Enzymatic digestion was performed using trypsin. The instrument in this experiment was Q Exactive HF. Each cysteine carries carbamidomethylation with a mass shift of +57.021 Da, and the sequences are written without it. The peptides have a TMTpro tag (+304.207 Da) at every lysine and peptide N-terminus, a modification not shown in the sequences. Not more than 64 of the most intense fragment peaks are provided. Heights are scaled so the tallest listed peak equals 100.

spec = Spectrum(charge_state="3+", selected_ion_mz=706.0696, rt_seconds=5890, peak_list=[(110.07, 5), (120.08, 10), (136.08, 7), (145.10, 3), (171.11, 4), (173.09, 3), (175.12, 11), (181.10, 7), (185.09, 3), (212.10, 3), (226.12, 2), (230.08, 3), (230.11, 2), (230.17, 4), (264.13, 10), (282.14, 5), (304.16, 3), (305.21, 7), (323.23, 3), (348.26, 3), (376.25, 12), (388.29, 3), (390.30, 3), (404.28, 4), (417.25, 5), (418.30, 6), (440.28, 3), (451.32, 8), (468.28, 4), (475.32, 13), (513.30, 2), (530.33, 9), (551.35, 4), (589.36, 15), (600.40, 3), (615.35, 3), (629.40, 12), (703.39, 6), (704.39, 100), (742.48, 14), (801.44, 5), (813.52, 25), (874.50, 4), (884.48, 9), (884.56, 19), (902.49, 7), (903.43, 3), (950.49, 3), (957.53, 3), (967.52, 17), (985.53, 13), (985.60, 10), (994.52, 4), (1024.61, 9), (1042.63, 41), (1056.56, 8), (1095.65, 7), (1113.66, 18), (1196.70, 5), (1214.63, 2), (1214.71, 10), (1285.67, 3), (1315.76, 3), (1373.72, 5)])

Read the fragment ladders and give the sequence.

The precursor is at m/z 706.0696, its charge is 3+, and its neutral mass is 2115.187 Da.

y series read C-terminus first; origin at water plus a proton (19.018):
y1 175.12: +156.10 = R
y2 304.16: +129.04 = E
y3 417.25: +113.09 = L/I
y4 530.33: +113.08 = L/I
y5 629.40: +99.07 = V
y6 742.48: +113.08 = L/I
y7 813.52: +71.04 = A
y8 884.56: +71.04 = A
y9 985.60: +101.04 = T
y10 1042.63: +57.03 = G
y11 1113.66: +71.03 = A
y12 1214.71: +101.05 = T
y13 1315.76: +101.05 = T
What remains between the final y ion and the whole peptide (MH+)? 800.43 = a gap (residues unknown)

The b series is read from the N-terminus and starts from a proton (1.007):
b1 376.25: +375.24 = A with the terminal +304.21
b2 475.32: +99.07 = V
b3 589.36: +114.04 = N
b4 704.39: +115.03 = D
b5 801.44: +97.05 = P
b6 902.49: +101.05 = T

Record: peptide AVNDPTTAGTAALVLLER, matched; mass 2115.186 Da, calculated. The ladders do not distinguish L from I.

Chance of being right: 99%
Peak assignments: b4 704.39, y10 1042.63, y7 813.52, y8 884.56, y11 1113.66, b3 589.36, y6 742.48, b2 475.32, b7-H2O 985.53, b1 376.25, y5 629.40, y1 175.12, y9 985.60, y12 1214.71, y10-H2O 1024.61, y4 530.33, b6-H2O 884.48, b8-H2O 1056.56, y11-H2O 1095.65, b6 902.49, whole tag 305.21, y12-H2O 1196.70, y3 417.25, b5 801.44, a6 874.50, int(TAG-H2O) 212.10, int(TA) 173.09, b11-H2O 1285.67, int(TA-CO) 145.10, y2 304.16, y13 1315.76, a1 348.26, int(ND) 230.08, int(TAG) 230.11, b10-H2O 1214.63, y4-NH3 513.30